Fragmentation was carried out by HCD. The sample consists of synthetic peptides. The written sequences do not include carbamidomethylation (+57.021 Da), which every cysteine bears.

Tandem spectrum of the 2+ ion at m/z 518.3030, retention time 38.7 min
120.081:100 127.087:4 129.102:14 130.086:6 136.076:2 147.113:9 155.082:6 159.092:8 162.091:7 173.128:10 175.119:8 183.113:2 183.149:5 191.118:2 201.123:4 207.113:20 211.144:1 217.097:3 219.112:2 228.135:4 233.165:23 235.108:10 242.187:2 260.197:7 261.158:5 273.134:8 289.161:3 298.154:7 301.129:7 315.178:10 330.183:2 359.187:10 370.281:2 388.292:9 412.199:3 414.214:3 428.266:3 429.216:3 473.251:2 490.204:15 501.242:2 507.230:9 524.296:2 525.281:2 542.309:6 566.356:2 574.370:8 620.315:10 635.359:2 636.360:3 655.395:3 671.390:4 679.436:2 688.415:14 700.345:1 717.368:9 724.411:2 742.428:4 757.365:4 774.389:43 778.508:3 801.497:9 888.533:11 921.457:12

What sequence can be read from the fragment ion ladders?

With a charge of 2+, the precursor at m/z 518.3030 amounts to 1034.591 Da as a neutral molecule.

From the C-terminus, the y series, with water plus one proton (19.018) as its origin:
y1 147.113: +128.095 = K
y2 260.197: +113.084 = L/I
y3 388.292: +128.095 = K
y4 574.370: +186.078 = W
y5 688.415: +114.045 = N
y6 801.497: +113.082 = L/I
y7 888.533: +87.036 = S
Last y ion to whole peptide (MH+): 147.07 = F

matched_peptide = FSLNWKLK; calculated_mass = 1034.591 Da. The ladders do not distinguish L from I.

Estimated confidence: very high
Assignments: 120.08 = Imm-F; 129.10 = y1-H2O; 130.09 = y1-NH3; 147.11 = y1; 159.09 = Imm-W; 173.13 = SL-CO internal; 183.11 = SL-H2O internal; 201.12 = SL internal; 207.11 = a2; 217.10 = b2-H2O; 228.14 = LN internal; 235.11 = b2; 242.19 = y2-H2O; 260.20 = y2; 273.13 = NW-CO internal; 301.13 = NW internal; 330.18 = b3-H2O; 370.28 = y3-H2O; 388.29 = y3; 414.21 = LNW internal; 428.27 = WKL internal; 501.24 = SLNW internal; 542.31 = LNWK internal; 574.37 = y4; 671.39 = y5-NH3; 688.42 = y5; 801.50 = y6; 888.53 = y7